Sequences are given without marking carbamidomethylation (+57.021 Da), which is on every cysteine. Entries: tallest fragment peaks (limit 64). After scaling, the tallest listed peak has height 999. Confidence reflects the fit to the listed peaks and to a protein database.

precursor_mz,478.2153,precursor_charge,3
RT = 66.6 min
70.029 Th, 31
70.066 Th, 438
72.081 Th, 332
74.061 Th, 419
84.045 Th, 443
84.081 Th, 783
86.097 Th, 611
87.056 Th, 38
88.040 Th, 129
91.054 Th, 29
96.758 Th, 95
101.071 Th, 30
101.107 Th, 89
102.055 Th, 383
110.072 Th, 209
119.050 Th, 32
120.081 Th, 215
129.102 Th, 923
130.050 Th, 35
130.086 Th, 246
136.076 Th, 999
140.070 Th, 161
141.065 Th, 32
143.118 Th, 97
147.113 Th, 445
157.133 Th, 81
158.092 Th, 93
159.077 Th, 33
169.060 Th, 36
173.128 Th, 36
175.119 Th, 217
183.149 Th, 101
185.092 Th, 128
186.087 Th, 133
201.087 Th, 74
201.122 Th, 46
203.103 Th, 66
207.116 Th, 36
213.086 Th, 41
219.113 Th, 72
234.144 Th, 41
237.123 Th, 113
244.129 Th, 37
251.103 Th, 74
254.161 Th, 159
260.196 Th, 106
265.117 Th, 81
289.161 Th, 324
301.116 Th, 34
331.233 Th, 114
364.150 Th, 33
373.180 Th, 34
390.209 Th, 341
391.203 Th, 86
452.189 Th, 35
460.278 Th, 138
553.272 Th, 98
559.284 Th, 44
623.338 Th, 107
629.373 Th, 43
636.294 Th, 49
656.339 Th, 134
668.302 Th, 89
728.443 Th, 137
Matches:
1. KDFSSAEDYTGGR - 0.99
Mods: none
Molecular formula: C60H89N17O24
Matched intensity: 43%
Backbone bonds with an ion: 7 of 12
Protein match: protein disulfide-isomerase (TRIADDRAFT_50999, B3SA60)
Neutral mass: 1431.624 Da
Explained peaks: {"74.06": "imm. T", "84.05": "imm. E-H2O", "84.08": "imm. K-NH3", "88.04": "imm. D", "101.11": "a1+", "102.06": "imm. E", "120.08": "imm. F", "136.08": "imm. Y", "158.09": "y1-NH3+", "175.12": "y1+", "244.13": "b2+", "289.16": "y3+", "390.21": "y4+", "553.27": "y5+", "636.29": "b6+", "668.30": "y6+"}

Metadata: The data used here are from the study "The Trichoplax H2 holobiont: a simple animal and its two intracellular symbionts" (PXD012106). Sample organism: Trichoplax sp. H2. Recorded for this sample: material: whole animals. The proteins were cleaved with trypsin. Acquisition: HCD on Q Exactive.